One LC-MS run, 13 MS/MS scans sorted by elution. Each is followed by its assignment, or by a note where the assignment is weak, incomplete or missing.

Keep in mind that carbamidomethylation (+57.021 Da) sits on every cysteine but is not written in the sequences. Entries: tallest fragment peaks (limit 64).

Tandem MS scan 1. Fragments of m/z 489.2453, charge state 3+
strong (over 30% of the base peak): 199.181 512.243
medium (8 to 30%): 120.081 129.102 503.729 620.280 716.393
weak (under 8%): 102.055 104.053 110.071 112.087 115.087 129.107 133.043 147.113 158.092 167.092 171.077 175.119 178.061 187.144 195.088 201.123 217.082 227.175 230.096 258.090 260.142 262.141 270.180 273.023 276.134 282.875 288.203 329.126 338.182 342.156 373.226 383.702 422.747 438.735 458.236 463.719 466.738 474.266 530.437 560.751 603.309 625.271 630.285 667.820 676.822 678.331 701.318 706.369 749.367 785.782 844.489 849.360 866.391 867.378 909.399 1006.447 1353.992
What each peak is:
175.119  y1 +R
338.182  y2 +Y
383.702  y6^2
463.719  y7^2 +C
512.243  y8^2 +P
620.280  y10^2 +TD
676.822  y11^2 +I
227.175  b2 +LI
158.092  y1-NH3
678.331  y5-NH3
749.367  y6-NH3
909.399  y7-NH3
1006.447  y8-NH3
503.729  y8-NH3^2
560.751  y9-H2O^2
667.820  y11-H2O^2
199.181  a2
217.082  int. TD
230.096  int. PC-CO
258.090  int. PC
329.126  int. PCA
112.087  immonium R-NH3
133.043  immonium C(cam)
ID: LITDPCASNRYR [0.99]
Mods: only the fixed ones | Calculated monoisotopic mass: 1464.7143 Da | Bonds covered: 7 of 11

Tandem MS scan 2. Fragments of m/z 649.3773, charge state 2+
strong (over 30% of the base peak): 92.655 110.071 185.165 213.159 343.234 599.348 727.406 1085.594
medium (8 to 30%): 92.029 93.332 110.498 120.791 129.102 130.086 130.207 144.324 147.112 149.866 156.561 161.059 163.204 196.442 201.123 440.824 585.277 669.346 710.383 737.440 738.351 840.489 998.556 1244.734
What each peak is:
147.112  y1 +K
343.234  y3 +PV
599.348  y6 +AGQ
727.406  y7 +Q
840.489  y8 +I
998.556  y10 +GT
1085.594  y11 +S
213.159  b2 +VL
129.102  y1-H2O
130.086  y1-NH3
710.383  y7-NH3
185.165  a2
201.123  int. LS
ID: VLSGTIQAGQPVK [0.99]
Mods: none | Calculated monoisotopic mass: 1296.7402 Da | Bonds covered: 7 of 12 | Protein match: 116 kDa U5 small nuclear ribonucleoprotein component (EFTUD2, A0A671W2B2) | Protein positions: 495-507

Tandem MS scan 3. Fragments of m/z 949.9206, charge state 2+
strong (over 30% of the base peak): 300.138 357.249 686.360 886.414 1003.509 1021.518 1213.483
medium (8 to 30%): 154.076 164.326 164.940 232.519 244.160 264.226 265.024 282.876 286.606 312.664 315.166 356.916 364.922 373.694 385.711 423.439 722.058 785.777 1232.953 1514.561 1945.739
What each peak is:
686.360  y6
1021.518  y9 +PHT
1213.483  b11
315.166  y3-NH3
1003.509  y9-H2O
300.138  b3-H2O
ID: MSVQDSDDPHTPAWNAK [0.60]

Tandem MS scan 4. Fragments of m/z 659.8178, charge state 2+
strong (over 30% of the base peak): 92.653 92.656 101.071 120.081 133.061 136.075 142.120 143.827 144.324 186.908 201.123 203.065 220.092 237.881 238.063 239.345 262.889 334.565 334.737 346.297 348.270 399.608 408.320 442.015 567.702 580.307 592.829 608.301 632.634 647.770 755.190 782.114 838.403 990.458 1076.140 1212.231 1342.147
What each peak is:
133.061  y1 +N
220.092  y2 +S
990.458  y9
201.123  b2 +LS
203.065  y2-NH3
608.301  int. PPEGQV
101.071  immonium Q
136.075  immonium Y
ID: LSQPPEGQVYSN [0.90]
Mods: none | Calculated monoisotopic mass: 1317.6201 Da | Bonds covered: 4 of 11

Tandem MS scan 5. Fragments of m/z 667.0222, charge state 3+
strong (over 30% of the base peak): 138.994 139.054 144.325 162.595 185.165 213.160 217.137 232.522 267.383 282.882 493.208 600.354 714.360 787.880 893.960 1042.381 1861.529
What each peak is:
714.360  y6
787.880  y14^2
893.960  y16^2 +VL
213.160  b2 +IV
185.165  a2
ID: IVVLTQGKDETTMALHDK [0.60]

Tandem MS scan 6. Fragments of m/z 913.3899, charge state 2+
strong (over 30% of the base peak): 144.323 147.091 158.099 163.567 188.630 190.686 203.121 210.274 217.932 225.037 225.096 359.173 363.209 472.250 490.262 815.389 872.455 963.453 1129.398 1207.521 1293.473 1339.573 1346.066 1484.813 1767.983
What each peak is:
490.262  y4
963.453  y8
1207.521  y10 +DE
359.173  b3 +MVQ
472.250  y4-H2O
815.389  y7-NH3
203.121  a2
ID: MVQEMDEMQDVQQSK [0.90]
Mods: none | Calculated monoisotopic mass: 1824.7692 Da | Bonds covered: 4 of 14 | Protein match: VPS37B subunit of ESCRT-I b (VPS37B, A0A671W6T6) | Protein positions: 29-43

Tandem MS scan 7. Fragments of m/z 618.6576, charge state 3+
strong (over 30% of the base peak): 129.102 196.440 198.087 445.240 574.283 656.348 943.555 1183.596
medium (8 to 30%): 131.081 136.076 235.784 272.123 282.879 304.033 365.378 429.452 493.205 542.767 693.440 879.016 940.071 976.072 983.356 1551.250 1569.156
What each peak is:
445.240  y5
574.283  y6 +E
1183.596  y12
656.348  y13^2 +K
129.102  y1-H2O
198.087  b3-H2O
131.081  a2
272.123  int. GVD
ID: ASGVDIKGPEVNIEGPSGK [0.60]

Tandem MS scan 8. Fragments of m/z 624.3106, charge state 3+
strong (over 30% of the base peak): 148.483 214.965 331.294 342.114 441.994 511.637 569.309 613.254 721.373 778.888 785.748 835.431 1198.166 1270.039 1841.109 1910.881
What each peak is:
613.254  y5
721.373  y12^2
778.888  y13^2 +D
835.431  y14^2 +L
ID: NSLDFRLLPAMFDGM[Oxidation]K [0.80]; alternatively NSLDFRLLPAM[Oxidation]FDGMK [0.10]
The site of the modification is ambiguous.
Protein match: Monoacylglycerol lipase ABHD2 (ABHD2, A0A671XTR9) | Protein positions: 2-17

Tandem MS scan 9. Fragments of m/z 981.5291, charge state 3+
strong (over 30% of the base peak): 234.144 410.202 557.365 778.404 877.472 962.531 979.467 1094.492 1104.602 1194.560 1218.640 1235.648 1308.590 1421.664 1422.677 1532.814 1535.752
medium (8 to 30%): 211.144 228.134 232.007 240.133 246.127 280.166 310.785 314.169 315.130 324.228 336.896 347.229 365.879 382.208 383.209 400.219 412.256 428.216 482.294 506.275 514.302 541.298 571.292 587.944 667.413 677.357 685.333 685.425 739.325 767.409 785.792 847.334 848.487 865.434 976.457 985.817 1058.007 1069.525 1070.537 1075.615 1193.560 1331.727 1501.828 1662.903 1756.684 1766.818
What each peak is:
234.144  y2 +SK
347.229  y3 +I
557.365  y5 +PL
685.425  y6 +Q
848.487  y7 +Y
962.531  y8 +N
1075.615  y9 +I
1235.648  y10 +C
1532.814  y13 +PTV
514.302  b4
667.413  y6-H2O
383.209  b3-H2O
1069.525  b10-H2O
314.169  int. LAE
324.228  int. PLL
571.292  int. PTVCI
685.333  int. PTVCIN
1070.537  b10-H2O+i
ID: ITWLAETNSAPLLPTVCINYQPLISK [0.90]
Mods: only the fixed ones | Calculated monoisotopic mass: 2941.5623 Da | Bonds covered: 10 of 25 | Protein match: Bifunctional glutamate/proline--tRNA ligase (EPRS1, A0A671YUF6) | Protein positions: 612-637
Likely co-fragmented peptide: EAGGILLDVDGGPFDLMSR [z=2] - b4 315.130, b5 428.216, y4 506.275, b6 541.298, y9 979.467, y10 1094.492, y11 1193.560, y12 1308.590, y13 1421.664

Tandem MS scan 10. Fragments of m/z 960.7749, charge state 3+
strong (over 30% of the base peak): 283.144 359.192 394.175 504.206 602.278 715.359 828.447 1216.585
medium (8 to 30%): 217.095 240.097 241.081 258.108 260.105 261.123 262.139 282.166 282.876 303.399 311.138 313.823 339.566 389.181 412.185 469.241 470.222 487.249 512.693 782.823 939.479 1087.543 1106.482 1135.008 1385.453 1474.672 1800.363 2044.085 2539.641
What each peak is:
262.139  y2 +DK
359.192  y3 +P
487.249  y4 +Q
602.278  y5 +D
715.359  y6 +L
828.447  y7 +L
1087.543  y9 +MQ
1216.585  y10 +E
311.138  b2 +YF
412.185  b3 +T
469.241  y4-H2O
470.222  y4-NH3
939.479  y8-NH3
394.175  b3-H2O
283.144  a2
240.097  int. EQ-H2O
258.108  int. EQ
260.105  int. MQ
261.123  int. PY
389.181  int. PYQ
504.206  int. PYQD
ID: YFTFPYQDMTLEQEMQLLDQPDK [0.90]
Mods: none | Calculated monoisotopic mass: 2879.3034 Da | Bonds covered: 10 of 22 | Protein match: Glycogen debranching enzyme (AGL, A0A671UFB2) | Protein positions: 439-461

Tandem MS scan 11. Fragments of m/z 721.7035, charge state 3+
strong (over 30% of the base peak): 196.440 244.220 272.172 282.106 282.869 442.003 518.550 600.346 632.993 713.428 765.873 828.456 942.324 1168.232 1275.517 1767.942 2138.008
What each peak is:
272.172  y2 +PR
600.346  y5 +QSL
713.428  y6 +I
828.456  y7 +D
ID: LFEAEEQDLFLDIQSLPR [0.60]

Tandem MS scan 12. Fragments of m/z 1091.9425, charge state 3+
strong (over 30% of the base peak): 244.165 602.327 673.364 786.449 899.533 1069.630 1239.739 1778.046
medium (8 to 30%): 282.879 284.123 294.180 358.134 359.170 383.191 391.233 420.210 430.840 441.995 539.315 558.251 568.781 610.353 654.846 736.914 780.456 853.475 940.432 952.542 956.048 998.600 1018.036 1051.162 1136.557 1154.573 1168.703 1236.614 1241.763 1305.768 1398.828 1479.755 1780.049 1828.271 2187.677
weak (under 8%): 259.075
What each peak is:
244.165  y2 +PK
391.233  y3 +F
602.327  y5 +PN
673.364  y6 +A
786.449  y7 +L
899.533  y8 +L
998.600  y9 +V
1069.630  y10 +A
1168.703  y11 +V
1239.739  y12 +A
1778.046  y17
558.251  b5
940.432  b9
1154.573  b11 +TL
1136.557  b11-H2O
1236.614  b12-NH3
284.123  int. PGE
358.134  int. NEN
359.170  int. PNF
383.191  int. PGEV
539.315  int. PLTNL
610.353  int. PLTNLA
ID: TVNENPGEVTLVATAPLTNLAVAVLLAPNFPK [0.90]
Mods: none | Calculated monoisotopic mass: 3272.8020 Da | Bonds covered: 14 of 31 | Protein match: Inosine-uridine preferring nucleoside hydrolase-like (LOC115576895, A0A671UFH4) | Protein positions: 150-181

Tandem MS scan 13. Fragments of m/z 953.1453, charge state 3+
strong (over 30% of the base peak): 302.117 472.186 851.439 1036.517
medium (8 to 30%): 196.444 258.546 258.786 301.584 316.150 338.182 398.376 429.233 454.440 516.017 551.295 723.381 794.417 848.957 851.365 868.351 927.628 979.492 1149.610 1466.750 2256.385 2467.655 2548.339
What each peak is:
338.182  y2 +YR
551.295  y4 +NV
723.381  y6 +TA
794.417  y7 +A
851.439  y8 +G
979.492  y9 +Q
1036.517  y10 +G
1149.610  y11 +L
302.117  b2 +[Acetyl]-MQ
868.351  b7
472.186  b4-H2O
316.150  int. ISD
429.233  int. LISD
ID: [Acetyl]-MQSTTNYLWLISDLLGQGATANVYR [0.90]
Mods: acetylation on the N-terminus | Calculated monoisotopic mass: 2856.4116 Da | Bonds covered: 10 of 24 | Protein match: Serine/threonine-protein kinase TBK1 (TBK1, A0A671WL41) | Protein positions: 1-25

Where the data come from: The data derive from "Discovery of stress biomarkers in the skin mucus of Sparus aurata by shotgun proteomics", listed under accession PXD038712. Sample organism: Sparus aurata. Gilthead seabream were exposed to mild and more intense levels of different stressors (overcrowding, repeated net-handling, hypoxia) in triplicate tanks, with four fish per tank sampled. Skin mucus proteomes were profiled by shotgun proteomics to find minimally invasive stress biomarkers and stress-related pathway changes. Sample conditions: material: skin mucus; treatment: hypoxia. The enzyme used for digestion was trypsin. Instrument = Q Exactive.